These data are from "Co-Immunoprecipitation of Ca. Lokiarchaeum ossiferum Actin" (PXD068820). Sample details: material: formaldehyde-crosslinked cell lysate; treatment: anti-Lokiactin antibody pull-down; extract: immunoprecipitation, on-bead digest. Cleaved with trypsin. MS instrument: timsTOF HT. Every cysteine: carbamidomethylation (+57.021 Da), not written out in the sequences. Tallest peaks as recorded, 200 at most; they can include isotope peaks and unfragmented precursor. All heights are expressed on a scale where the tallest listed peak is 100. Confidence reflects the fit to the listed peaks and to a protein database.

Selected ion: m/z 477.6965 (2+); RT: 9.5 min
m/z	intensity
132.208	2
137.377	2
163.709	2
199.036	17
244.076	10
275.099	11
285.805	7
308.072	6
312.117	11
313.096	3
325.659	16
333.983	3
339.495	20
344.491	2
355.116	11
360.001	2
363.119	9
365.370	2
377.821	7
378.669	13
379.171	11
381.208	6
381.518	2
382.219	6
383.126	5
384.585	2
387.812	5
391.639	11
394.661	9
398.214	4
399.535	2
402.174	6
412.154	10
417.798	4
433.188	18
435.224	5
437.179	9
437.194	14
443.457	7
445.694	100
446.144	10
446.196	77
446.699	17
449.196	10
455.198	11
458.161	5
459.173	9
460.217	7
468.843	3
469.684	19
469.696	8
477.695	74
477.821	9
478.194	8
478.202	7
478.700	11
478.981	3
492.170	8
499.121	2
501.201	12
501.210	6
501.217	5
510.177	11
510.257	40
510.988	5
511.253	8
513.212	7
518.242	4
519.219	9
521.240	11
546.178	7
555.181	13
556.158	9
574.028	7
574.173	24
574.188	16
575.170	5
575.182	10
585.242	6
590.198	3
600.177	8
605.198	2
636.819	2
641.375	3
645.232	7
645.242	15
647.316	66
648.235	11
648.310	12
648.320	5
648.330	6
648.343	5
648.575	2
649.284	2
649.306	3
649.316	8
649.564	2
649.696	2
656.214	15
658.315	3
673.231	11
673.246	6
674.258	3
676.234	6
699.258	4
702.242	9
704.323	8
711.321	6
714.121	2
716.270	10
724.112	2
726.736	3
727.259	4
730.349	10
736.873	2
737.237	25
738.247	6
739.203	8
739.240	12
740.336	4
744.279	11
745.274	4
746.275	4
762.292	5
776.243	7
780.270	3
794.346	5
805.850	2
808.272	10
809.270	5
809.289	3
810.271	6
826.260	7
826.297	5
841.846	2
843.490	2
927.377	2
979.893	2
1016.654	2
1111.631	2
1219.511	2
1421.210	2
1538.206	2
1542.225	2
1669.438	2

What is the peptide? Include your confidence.
CM(+15.99)HEYAK - firm, 99%

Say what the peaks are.
381.21	y3
510.26	y4
647.32	y5
794.35	y6
308.07	b2
574.17	b4
737.24	b5
808.27	b6
730.35	y6-CH4SO
244.08	b2-CH4SO
510.18	b4-CH4SO
556.16	b4-H2O
744.28	b6-CH4SO
546.18	a4
445.69	precursor-CH4SO++
477.70	precursor++
446.20	precursor-CH4SO++ isotope
446.70	precursor-CH4SO++ 2nd isotope
478.19	precursor++ isotope
575.18	b4 isotope
648.32	y5 isotope
738.25	b5 isotope
809.27	b6 isotope

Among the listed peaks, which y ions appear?
y3, y4, y5 and y6.

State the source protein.
Glutamate dehydrogenase (NEF87_004432, A0ABY6HZ48), residues 197 to 203.